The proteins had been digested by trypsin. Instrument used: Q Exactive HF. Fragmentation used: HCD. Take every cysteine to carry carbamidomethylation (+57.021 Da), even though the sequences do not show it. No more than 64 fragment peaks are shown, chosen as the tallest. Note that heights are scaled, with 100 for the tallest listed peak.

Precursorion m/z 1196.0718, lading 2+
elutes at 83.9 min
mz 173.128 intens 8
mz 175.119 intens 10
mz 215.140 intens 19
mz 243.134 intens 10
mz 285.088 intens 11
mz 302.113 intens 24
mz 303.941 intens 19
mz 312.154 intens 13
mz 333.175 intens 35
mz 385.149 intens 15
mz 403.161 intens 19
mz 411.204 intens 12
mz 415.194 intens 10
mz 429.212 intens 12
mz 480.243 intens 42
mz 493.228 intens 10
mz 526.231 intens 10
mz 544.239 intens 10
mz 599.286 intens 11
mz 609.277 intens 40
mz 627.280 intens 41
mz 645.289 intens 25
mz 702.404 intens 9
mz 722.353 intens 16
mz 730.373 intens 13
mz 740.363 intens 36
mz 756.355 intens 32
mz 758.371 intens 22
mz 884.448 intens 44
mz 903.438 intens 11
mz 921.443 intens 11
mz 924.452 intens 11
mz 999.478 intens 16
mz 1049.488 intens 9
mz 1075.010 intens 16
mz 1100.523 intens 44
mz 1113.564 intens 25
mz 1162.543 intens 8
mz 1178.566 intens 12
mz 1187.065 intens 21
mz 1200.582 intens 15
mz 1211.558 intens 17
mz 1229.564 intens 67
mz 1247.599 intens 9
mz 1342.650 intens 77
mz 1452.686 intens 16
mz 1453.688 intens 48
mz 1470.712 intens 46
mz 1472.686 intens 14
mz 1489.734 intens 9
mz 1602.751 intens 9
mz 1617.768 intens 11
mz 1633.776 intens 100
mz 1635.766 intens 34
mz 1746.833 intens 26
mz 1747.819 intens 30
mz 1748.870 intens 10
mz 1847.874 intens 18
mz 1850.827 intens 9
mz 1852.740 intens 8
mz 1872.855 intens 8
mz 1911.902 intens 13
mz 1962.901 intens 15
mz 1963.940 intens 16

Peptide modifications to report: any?
No, none to report.

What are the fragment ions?
215.14 (a2), 243.13 (b2), 302.11 (int. WD), 333.18 (y3), 385.15 (int. WDT-H2O), 403.16 (int. WDT), 411.20 (b3-H2O), 415.19 (int. LWD), 429.21 (b3), 480.24 (y4), 493.23 (int. DTLY), 526.23 (b4-H2O), 544.24 (b4), 609.28 (y5), 627.28 (b5-H2O), 645.29 (b5), 730.37 (a6), 740.36 (b6-H2O), 756.36 (y6), 758.37 (b6), 884.45 (y7), 903.44 (b7-H2O), 921.44 (b7), 924.45 (y15(2+)), 999.48 (y8), 1049.49 (b8), 1075.01 (y17(2+)), 1100.52 (y9), 1187.07 (prec-H2O(2+)), 1211.56 (y10-H2O), 1229.56 (y10), 1342.65 (y11), 1452.69 (y12-H2O), 1453.69 (y12-NH3), 1470.71 (y12), 1617.77 (b13-H2O), 1633.78 (y13), 1635.77 (b13), 1746.83 (y14), 1847.87 (y15), 1911.90 (b15), 1962.90 (y16)

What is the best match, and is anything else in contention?
ELWDTLYQLETDKFEFGEK
Confidence in the match: near certain, 99%

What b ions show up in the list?
b2, b3, b4, b5, b6, b7, b8, b13 and b15.

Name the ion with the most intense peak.
mz=1633.776; ion=y13; description=the last 13 residues (YQLETDKFEFGEK), charge 1+

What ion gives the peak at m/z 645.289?
At m/z 645.289: b5, corresponding to the first 5 residues (ELWDT), charge 1+.